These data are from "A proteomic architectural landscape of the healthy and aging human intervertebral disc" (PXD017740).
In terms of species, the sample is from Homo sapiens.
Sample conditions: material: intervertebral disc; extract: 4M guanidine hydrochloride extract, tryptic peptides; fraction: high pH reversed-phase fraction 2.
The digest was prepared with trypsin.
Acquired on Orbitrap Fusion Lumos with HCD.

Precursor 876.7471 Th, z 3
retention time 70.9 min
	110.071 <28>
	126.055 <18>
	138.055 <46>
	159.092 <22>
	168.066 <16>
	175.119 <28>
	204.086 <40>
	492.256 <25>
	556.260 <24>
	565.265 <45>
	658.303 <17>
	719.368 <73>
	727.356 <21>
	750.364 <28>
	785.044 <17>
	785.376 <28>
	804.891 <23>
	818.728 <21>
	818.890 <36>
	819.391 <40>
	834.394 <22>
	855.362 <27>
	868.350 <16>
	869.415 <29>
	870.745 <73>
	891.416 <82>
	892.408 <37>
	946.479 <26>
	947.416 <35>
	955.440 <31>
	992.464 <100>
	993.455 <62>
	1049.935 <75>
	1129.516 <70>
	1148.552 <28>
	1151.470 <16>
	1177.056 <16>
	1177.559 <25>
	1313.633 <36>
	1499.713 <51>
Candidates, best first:
1. SSTGPGEQ[+0.9840]LRN[+0.9840]ALWHTGDTESQVR	favoured
Observed mass: 2627.219 Da
Assignments:
	110.071 <28> [imm. H]
	126.055 <18> [?]
	138.055 <46> [?]
	159.092 <22> [imm. W]
	168.066 <16> [?]
	175.119 <28> [y1]
	204.086 <40> [?]
	492.256 <25> [?]
	556.260 <24> [b11-H2O^2]
	565.265 <45> [b11^2]
	658.303 <17> [y11^2]
	719.368 <73> [y6]
	727.356 <21> [?]
	750.364 <28> [b14^2]
	785.044 <17> [y21^3]
	785.376 <28> [y21^3 iso1]
	804.891 <23> [?]
	818.728 <21> [y22^3]
	818.890 <36> [b15^2]
	819.391 <40> [b15^2 iso1]
	834.394 <22> [y7]
	855.362 <27> [?]
	868.350 <16> [?]
	869.415 <29> [b16^2]
	870.745 <73> [precursor-H2O^3]
	891.416 <82> [y8]
	892.408 <37> [?]
	946.479 <26> [?]
	947.416 <35> [?]
	955.440 <31> [b18^2]
	992.464 <100> [y9]
	993.455 <62> [?]
	1049.935 <75> [?]
	1129.516 <70> [b11]
	1148.552 <28> [y20^2]
	1151.470 <16> [?]
	1177.056 <16> [y21^2]
	1177.559 <25> [y21^2 iso1]
	1313.633 <36> [b13]
	1499.713 <51> [b14]